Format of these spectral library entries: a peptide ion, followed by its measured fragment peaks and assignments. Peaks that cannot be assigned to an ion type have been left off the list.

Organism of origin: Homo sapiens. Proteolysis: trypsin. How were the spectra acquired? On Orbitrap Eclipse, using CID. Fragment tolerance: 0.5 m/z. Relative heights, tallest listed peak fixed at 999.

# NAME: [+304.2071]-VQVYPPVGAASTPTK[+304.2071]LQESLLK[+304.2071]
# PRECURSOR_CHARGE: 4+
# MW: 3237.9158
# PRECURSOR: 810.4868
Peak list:
[1286.72,62] "b10"
[1109.98,92] "b16^2+"
[1087.72,82] "b7"
[1076.88,130] "y15^2+"
[1048.34,57] "y14^2+"
[1021.69,52] "y6"
[1012.85,143] "y13^2+"
[977.36,332] "y12^2+"
[933.82,255] "y11^2+"
[883.31,999] "y10^2+"
[795.53,283] "b4 isotope"
[794.52,674] "b4"
[786.48,100] "b13^2+"
[764.54,91] "y4"
[729.14,696] "b12-18^2+"
[677.59,66] "y3"
[651.94,105] "y12^3+"
[644.06,497] "b10^2+"
[631.47,110] "b3"
[623.00,118] "y11^3+"
[565.43,209] "y2 isotope"
[564.44,696] "y2"
[452.37,115] "y1 isotope"
[451.35,488] "y1"
Est. probability: 0.99

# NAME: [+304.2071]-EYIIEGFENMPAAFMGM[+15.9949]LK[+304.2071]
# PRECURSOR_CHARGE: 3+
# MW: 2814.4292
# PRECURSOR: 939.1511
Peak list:
[1530.79,311] "y11 or b10"
[1399.74,44] "b9"
[1285.70,382] "y9 or b8"
[1157.82,57] "b7 isotope"
[1156.72,74] "b7"
[1047.51,42] "y6 isotope"
[1046.53,141] "y6"
[1009.55,45] "b6"
[959.13,185] "b14^2+"
[952.61,92] "b5"
[900.53,56] "y5 isotope"
[899.49,141] "y5"
[885.55,108] "b13^2+"
[823.57,108] "b4"
[769.43,107] "y4 isotope"
[768.46,328] "y4"
[766.10,999] "y11^2+ or b10^2+"
[711.50,92] "y3"
[710.50,66] "b3"
[708.98,59] "y10^2+"
[643.48,349] "y9^2+"
[564.44,122] "y2"
[452.23,46] "y1 isotope"
[451.33,247] "y1"
Est. probability: 0.99